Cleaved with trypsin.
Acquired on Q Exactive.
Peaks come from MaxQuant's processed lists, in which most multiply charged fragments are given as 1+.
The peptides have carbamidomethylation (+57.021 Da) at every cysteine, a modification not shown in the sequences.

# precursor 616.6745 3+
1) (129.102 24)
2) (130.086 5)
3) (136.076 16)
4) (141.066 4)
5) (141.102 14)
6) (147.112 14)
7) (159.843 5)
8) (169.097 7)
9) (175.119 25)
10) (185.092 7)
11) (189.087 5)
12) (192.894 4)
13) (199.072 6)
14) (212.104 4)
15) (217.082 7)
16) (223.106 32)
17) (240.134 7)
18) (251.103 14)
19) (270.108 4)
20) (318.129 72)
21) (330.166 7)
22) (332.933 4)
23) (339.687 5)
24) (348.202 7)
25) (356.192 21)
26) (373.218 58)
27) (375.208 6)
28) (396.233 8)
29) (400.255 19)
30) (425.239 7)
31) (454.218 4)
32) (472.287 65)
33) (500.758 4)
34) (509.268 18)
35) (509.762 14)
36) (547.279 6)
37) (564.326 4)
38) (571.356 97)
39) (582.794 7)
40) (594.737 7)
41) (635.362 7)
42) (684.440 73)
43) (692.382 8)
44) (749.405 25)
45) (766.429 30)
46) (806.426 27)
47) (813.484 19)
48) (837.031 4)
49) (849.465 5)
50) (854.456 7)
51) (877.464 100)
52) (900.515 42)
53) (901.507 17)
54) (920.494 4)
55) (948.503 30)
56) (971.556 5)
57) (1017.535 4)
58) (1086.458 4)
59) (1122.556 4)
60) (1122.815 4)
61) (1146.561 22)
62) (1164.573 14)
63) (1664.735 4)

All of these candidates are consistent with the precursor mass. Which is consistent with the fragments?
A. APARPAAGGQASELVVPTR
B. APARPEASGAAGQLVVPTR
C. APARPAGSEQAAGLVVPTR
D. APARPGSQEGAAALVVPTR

Choice A (APARPAAGGQASELVVPTR). b and y ions matched in the spectrum: 20 for A, 10 for B, 11 for C and 11 for D.

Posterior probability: 0.99
Assignments: 141.10: a2, 169.10: b2, 175.12: y1, 189.09: int. SE-28, 199.07: int. SE-18, 217.08: int. SE, 240.13: b3, 330.17: int. SEL, 356.19: y3-17, 373.22: y3, 375.21: b9^2+, 396.23: b4, 472.29: y4, 509.27: b12-18^2+, 509.76: b12-17^2+, 564.33: b6, 571.36: y5, 582.79: b13^2+, 635.36: b7, 684.44: y6, 692.38: b8, 749.41: b9, 813.48: y7, 849.47: a10, 877.46: b10, 900.52: y8, 948.50: b11, 971.56: y9, 1146.56: b13-18, 1164.57: b13